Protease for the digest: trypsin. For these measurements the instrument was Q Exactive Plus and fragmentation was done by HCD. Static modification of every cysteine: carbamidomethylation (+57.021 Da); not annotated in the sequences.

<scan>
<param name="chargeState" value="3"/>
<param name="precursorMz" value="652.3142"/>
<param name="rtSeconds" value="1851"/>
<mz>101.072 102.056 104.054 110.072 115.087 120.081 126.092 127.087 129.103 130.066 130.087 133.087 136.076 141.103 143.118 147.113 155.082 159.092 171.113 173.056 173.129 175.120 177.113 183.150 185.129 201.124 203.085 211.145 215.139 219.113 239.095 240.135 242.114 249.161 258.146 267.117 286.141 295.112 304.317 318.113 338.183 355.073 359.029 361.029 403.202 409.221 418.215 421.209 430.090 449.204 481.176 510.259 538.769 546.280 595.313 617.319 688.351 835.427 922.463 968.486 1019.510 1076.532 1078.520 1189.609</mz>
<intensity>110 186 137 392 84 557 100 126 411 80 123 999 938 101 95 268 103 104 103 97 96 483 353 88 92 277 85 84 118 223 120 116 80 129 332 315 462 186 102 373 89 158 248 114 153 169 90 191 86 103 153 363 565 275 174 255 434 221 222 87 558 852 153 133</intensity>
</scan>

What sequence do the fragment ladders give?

The 3+ precursor ion, m/z 652.3142, has neutral mass 1953.921 Da.

y series | from C-terminus | start H2O + H+ (19.018):
y1 175.120: +156.102 = R
y2 338.183: +163.063 = Y
y3 409.221: +71.038 = A
y4 546.280: +137.059 = H
y5 617.319: +71.039 = A
y6 688.351: +71.032 = A
y7 835.427: +147.076 = F
y8 922.463: +87.036 = S
y9 1019.510: +97.047 = P
y10 1076.532: +57.022 = G
y11 1189.609: +113.077 = L/I
The last y ion falls 765.32 short of MH+, which corresponds to an open gap

b fragments, read from the N-terminus, starting with one proton (1.007):
b2 173.056: +172.049 = maybe D + G; order not shown
b3 286.141: +113.085 = L/I
b4 449.204: +163.063 = Y

Given the precursor mass, the b ion at 449.204 and the y ion at 1189.609 break bonds that are 317.12 apart: maybe M + W; order not shown

Together the steps give <gap 172.049>LY<gap 317.12>LGPSFAAHAYR, with each open stretch written as its mass. I and L are not distinguished.

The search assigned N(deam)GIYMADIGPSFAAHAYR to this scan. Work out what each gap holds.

Gap 172.049 -> N(deam)G (172.048)
Gap 317.12 -> MAD (317.105)
Whole peptide: calculated 1953.904 Da, measured 1953.921.

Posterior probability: 0.95
Matched peaks:
136.08,imm(Y)
1076.53,y10
538.77,y10++
1019.51,y9
120.08,imm(F)
175.12,y1
286.14,b3
688.35,y6
110.07,imm(H)
318.11,internal MAD
510.26,y9++
258.15,a3
267.12,internal YM-CO
546.28,y4
617.32,y5
219.11,internal FA
922.46,y8
835.43,y7
421.21,a4
295.11,internal YM
595.31,y11++
409.22,y3
403.20,internal PSFA
481.18,internal YMAD
104.05,imm(M)
1189.61,y11
127.09,internal GP-CO
171.11,internal GI
155.08,internal GP
449.20,b4
173.06,b2
143.12,internal GI-CO
418.22,y7++
338.18,y2
203.09,internal MA
242.11,internal GPS